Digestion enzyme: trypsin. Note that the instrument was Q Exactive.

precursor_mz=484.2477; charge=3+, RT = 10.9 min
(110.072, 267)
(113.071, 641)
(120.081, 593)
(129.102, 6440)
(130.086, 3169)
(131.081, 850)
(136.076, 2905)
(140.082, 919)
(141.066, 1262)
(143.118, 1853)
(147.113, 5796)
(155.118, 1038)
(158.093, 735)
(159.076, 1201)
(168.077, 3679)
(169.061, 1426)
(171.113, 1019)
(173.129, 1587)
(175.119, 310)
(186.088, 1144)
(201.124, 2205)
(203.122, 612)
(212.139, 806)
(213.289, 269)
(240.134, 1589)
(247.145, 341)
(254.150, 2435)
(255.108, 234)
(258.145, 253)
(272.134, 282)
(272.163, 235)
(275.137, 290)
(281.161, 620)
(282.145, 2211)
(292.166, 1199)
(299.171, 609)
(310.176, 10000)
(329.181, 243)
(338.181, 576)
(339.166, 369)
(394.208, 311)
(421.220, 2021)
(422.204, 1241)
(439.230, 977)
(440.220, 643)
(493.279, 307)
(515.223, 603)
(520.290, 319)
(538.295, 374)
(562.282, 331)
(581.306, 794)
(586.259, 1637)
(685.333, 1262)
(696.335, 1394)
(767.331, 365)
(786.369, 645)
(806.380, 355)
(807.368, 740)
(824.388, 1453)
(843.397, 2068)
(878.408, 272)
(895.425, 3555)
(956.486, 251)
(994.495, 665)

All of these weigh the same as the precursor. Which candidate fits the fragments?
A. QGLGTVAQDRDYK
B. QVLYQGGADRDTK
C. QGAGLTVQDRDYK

Answer: A, QGLGTVAQDRDYK. How many b and y ions match? 9 for A, 1 for B and 6 for C.

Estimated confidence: 99%
Fragment matches: y1 (147.113), y2 (310.176), y4 (581.306), y5 (696.335), y6 (824.388), y7 (895.425), y8 (994.495), b2 (186.088), b3 (299.171), y1-H2O (129.102), y1-NH3 (130.086), y2-H2O (292.166), y6-H2O (806.380), y6-NH3 (807.368), y7-NH3 (878.408), b2-H2O (168.077), b2-NH3 (169.061), b3-H2O (281.161), b3-NH3 (282.145), b4-H2O (338.181), b4-NH3 (339.166), b5-H2O (439.230), b5-NH3 (440.220), b6-H2O (538.295), b11-H2O++ (562.282), a2 (158.093), int GT-CO (131.081), int GT-H2O (141.066), int GL-CO (143.118), int GT (159.076), int GL (171.113), int TV-CO (173.129), int TV (201.124), int GTV-H2O (240.134), int LGT-H2O (254.150), int GTV (258.145), int DR (272.134), int LGT (272.163), int GLGT (329.181), int QDRD (515.223), Imm-Y (136.076)